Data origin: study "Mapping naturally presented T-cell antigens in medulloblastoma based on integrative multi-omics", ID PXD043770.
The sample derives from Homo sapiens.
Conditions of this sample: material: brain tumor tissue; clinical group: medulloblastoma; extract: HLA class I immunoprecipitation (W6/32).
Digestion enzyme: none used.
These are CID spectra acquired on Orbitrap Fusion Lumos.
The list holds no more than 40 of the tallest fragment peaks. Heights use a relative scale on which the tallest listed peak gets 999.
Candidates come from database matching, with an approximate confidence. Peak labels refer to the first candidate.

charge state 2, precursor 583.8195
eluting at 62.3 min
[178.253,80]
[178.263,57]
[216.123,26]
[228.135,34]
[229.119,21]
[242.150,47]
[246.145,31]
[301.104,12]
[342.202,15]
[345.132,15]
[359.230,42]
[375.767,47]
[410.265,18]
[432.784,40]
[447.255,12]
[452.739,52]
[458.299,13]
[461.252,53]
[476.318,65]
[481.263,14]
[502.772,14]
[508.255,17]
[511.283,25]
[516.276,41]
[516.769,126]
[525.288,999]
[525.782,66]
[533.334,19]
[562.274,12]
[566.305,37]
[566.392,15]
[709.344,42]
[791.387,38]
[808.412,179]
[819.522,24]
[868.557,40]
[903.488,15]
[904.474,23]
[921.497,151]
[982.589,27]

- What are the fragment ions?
  y2 +QV 246.145; y3 +L 359.230; y4 +V 458.299; b4 562.274; b5 +F 709.344; b6 +V 808.412; b7 +L 921.497; b7^2 461.252; y2-18 228.135; y2-17 229.119; y3-17 342.202; y8-17^2 511.283; b6-17 791.387; b7-18 903.488; b7-17 904.474; b7-17^2 452.739; b8-18^2 516.276; b8-17^2 516.769; int(LQ) 242.150

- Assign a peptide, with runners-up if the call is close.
  QRYNFVLQV (near certain)

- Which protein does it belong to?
  Multimerin-1 (MMRN1, Q13201), residues 794 to 802.

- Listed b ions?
  b4, b5, b6 and b7.